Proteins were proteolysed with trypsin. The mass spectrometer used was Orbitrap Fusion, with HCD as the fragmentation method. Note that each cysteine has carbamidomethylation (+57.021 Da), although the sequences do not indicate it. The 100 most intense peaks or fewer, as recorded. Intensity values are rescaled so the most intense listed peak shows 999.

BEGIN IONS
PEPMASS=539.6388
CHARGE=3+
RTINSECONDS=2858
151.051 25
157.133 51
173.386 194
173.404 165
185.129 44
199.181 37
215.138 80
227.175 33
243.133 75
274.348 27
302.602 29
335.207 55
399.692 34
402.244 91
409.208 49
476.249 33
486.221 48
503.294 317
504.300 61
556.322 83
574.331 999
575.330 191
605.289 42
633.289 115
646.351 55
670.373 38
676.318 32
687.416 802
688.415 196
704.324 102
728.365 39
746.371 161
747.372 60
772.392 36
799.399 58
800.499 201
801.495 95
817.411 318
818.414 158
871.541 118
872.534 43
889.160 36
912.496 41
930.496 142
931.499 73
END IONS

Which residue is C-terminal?
Arginine (R)

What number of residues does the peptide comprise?
The peptide is 15 residues long.

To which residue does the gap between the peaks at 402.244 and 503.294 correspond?
Difference 101.050, in line with threonine (T) (residue mass 101.048).

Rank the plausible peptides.
IEAFDGLAILATNLR
Est. probability: 99%

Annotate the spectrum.
int. LA-CO at 157.133, int. LA at 185.129, int. IL-CO at 199.181, a2 at 215.138, int. IL at 227.175, b2 at 243.133, y6-H2O²⁺ at 335.207, y3 at 402.244, y4 at 503.294, y4 isotope at 504.300, y5-H2O at 556.322, y5 at 574.331, y5 isotope at 575.330, a6 at 605.289, b6 at 633.289, y6 at 687.416, y6 isotope at 688.415, b7-H2O at 728.365, b7 at 746.371, b7 isotope at 747.372, b8-H2O at 799.399, y7 at 800.499, y7 isotope at 801.495, b8 at 817.411, b8 isotope at 818.414, y8 at 871.541, b9 at 930.496, b9 isotope at 931.499

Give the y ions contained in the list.
y3, y4, y5, y6, y7 and y8.

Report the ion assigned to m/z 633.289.
m/z 633.289, ion b6, the first 6 residues (IEAFDG), charge 1+.

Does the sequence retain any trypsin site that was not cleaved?
No.

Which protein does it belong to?
ATP-dependent zinc metalloprotease FtsH (ftsH2, A0A0D8FQF6), residues 571 to 585.